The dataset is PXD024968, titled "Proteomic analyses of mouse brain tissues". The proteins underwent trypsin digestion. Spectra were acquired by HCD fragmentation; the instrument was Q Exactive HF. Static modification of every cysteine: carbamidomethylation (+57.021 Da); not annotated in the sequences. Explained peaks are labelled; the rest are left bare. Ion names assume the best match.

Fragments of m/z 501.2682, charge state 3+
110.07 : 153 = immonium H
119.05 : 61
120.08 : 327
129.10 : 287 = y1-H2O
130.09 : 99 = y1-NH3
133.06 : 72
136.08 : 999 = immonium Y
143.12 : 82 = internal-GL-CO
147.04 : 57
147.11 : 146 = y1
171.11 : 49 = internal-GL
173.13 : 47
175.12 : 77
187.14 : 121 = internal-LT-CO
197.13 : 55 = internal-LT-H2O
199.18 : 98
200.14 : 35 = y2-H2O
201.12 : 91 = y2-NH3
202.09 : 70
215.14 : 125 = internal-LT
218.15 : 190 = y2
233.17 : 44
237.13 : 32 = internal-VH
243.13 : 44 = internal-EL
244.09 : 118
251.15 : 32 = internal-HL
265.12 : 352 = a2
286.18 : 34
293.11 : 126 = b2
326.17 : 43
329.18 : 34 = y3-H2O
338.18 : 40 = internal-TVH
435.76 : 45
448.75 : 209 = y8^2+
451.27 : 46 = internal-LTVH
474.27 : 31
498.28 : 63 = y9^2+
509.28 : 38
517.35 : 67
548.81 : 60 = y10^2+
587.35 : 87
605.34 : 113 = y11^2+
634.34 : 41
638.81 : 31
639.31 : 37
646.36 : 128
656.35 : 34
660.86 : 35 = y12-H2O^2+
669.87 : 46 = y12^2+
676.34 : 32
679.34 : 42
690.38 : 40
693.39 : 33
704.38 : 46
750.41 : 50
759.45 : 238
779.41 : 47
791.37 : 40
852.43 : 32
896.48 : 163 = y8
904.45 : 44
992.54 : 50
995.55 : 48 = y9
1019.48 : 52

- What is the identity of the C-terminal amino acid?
  K (lysine).

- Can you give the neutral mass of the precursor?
  1500.783 Da; that is (m/z − 1.00728) times 3.

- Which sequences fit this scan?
  1. YELTVHLEGLEAK: 0.99

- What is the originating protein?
  Myosin-binding protein H (Mybph, P70402), residues 250 to 262.

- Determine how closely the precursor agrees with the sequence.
  A theoretical m/z of 501.2681 puts the error at +0.2 ppm.